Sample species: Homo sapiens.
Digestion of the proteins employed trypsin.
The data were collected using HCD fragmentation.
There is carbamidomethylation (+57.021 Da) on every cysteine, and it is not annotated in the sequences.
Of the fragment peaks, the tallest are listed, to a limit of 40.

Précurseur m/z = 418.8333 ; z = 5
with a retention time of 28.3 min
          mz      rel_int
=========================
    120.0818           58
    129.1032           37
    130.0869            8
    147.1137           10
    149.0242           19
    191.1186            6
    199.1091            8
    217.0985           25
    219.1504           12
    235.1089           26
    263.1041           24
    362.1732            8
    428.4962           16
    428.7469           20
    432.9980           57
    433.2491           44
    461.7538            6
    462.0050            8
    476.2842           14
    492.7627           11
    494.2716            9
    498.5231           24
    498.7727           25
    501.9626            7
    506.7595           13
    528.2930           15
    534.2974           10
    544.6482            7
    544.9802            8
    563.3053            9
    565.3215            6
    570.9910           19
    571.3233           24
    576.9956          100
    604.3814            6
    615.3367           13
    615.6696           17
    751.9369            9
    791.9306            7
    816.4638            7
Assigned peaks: 147.1137 -> y1 +K, 476.2842 -> y4 +SNK, 604.3814 -> y5 +K, 751.9369 -> y13++, 816.4638 -> y14++ +E, 544.6482 -> y14+++, 576.9956 -> y15+++ +P, 615.3367 -> y16+++ +D, 362.1732 -> b3 +VFD, 129.1032 -> y1-H2O, 130.0869 -> y1-NH3, 219.1504 -> a2, 120.0818 -> imm(F), 544.9802 -> y14+++ isotope, 615.6696 -> y16+++ isotope
First choice: VFDPEKERESGVLKSNKK - 90%
PTMs: none; Molecular formula: C91H152N26O30; Share of listed intensity explained: 42%; Bonds covered: 7 of 17; From protein: Non-structural maintenance of chromosomes element 1 homolog (NSMCE1, Q8WV22); Location: 242-259; Neutral mass: 2089.130 Da; Stretches of unproven order: V1-F2, K6-L13, S15-K17